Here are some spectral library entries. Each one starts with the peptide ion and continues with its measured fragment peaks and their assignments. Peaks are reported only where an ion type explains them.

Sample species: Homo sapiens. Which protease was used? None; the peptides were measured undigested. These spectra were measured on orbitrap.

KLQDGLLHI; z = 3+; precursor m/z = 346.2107
84.045 16 immonium Q-NH3
84.081 39 immonium K-NH3
86.097 100 immonium L/I
88.040 16 immonium D
101.072 6 immonium Q
110.072 44 immonium H
185.626 5 b3 2+
224.177 6 b2-H2O
242.187 19 b2
251.151 88 y2-H2O
269.161 77 y2
352.236 6 b3-H2O
364.236 11 y3-H2O
370.245 16 b3
382.245 52 y3
485.273 14 b4
495.330 5 y4
524.283 7 b5-H2O
525.271 5 b5-NH3
542.294 9 b5
How sure: 99%

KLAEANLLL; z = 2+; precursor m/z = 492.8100
84.081 7 immonium K-NH3
86.097 100 immonium L/I
132.102 28 y1
227.177 2 y2-H2O
245.188 4 y2
314.177 2 b6 2+
513.309 4 b5
610.321 10 b6-NH3
627.347 17 b6
723.409 4 b7-NH3
726.398 4 y7-NH3
740.433 14 b7
How sure: 98%